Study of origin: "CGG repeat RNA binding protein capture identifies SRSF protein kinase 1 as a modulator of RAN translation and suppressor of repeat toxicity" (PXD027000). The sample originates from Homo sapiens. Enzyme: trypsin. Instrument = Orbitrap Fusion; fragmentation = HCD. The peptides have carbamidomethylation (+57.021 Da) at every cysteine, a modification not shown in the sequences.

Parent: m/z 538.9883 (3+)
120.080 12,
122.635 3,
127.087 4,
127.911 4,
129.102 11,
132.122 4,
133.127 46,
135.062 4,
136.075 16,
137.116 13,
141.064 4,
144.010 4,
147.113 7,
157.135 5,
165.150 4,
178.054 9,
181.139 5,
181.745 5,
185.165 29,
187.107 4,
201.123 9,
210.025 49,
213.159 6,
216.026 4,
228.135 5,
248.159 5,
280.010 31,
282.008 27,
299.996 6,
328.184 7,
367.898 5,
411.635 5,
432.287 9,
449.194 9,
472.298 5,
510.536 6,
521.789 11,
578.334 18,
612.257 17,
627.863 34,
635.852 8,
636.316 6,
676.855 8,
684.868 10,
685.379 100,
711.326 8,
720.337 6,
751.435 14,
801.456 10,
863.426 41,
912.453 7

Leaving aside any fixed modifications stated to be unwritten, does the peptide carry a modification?
Yes, specifically a SILAC label on K2, a heavy SILAC label on R12 and a heavy SILAC label on R13.

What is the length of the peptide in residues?
Number of residues: 13.

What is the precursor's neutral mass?
1613.943 Da, found by subtracting 1.00728 from the m/z and multiplying the difference by 3.

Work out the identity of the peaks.
181.139 = y1; 328.184 = internal DVL; 472.298 = y3; 521.789 = y8^2; 578.334 = y9^2; 627.863 = y10^2; 676.855 = y11-NH3^2; 685.379 = y11^2; 751.435 = y12^2; 912.453 = y7-NH3

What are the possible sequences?
LK[Label:2H(4)]DVLLQVDDER[Label:13C(6)]R[Label:13C(6)] (confidence 99%)

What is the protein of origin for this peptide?
Myosin-9 (MYH9, P35579), residues 1844 to 1856.